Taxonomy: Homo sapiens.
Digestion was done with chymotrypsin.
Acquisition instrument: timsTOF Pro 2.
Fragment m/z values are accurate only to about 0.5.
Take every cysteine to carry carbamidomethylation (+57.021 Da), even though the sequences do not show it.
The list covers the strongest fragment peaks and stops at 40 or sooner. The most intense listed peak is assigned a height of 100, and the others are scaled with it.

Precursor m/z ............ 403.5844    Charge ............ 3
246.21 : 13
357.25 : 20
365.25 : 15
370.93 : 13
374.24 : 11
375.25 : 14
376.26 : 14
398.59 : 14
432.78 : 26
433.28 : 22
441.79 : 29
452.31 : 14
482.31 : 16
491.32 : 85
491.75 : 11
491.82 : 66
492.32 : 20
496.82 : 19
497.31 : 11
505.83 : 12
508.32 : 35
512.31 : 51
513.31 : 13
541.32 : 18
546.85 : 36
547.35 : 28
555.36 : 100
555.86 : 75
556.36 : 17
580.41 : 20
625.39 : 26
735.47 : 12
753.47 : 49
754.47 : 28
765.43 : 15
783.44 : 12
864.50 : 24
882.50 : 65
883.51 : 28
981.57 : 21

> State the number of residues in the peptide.
Peptide length = 10 residues.

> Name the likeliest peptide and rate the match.
VKVEKIHEKV
ID confidence: almost certain

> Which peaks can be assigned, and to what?
y9(2+) 555.36 | y8(2+) 491.32 | y7 882.50 | y4 512.31 | y6 753.47 | y7(2+) 441.79 | y7 iso1 883.51 | y6 iso1 754.47 | y5 625.39 | y7-H2O(2+) 432.78 | y7-H2O 864.50 | y8 981.57 | y3-H2O 357.25 | b8(2+) or y8-H2O(2+) 482.31 | y3 375.25 | y2 246.21 | y4 iso1 513.31 | y6-H2O 735.47